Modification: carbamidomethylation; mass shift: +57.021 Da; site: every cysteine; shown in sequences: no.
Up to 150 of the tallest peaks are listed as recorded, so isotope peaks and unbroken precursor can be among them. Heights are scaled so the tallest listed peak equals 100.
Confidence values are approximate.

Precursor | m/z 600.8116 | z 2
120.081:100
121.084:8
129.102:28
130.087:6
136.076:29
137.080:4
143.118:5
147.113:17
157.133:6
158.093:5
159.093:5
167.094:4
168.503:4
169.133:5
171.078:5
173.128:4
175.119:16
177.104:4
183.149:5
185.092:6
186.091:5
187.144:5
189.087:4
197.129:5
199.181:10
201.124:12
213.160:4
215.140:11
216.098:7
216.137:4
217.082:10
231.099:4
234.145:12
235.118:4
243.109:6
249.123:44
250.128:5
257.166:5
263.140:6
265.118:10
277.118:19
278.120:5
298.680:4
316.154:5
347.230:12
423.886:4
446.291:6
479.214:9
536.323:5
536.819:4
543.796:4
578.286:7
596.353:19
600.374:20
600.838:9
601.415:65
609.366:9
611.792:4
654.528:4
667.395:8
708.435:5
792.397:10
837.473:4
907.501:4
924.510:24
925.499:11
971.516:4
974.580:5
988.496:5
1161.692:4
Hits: {"FESEVYVLSK": "confident, 99%"}
PTMs: none
Molecular formula: C56H85N11O18
Calculated mass: 1199.6074 Da
Mass error: +1.0 ppm
Intensity explained: 53%
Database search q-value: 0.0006
Precursor neutral mass: 1199.609 Da
Order taken from the database: F1-E2
Interpreted peaks: F immonium (120.081), F immonium M+1 (121.084), y1-18 (129.102), y1-17 (130.087), Y immonium (136.076), Y immonium M+1 (137.080), y1 (147.113), LS-28 internal (173.128), ES-28 internal (189.087), LS internal (201.124), VL internal (213.160), y2-18 (216.137), ES internal (217.082), y2 (234.145), a2 (249.123), a2 M+1 (250.128), VY internal (263.140), b2 (277.118), b2 M+1 (278.120), y3 (347.230), y4 (446.291), SEVY internal (479.214), y5 (609.366), y6 (708.435), y7 (837.473), y8 (924.510)

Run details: Sample conditions: organism: Turritopsis sp; material: cyst; treatment: mechanical injury. For digestion, trypsin was used. The mass spectrometer used was LTQ Orbitrap, with HCD as the fragmentation method.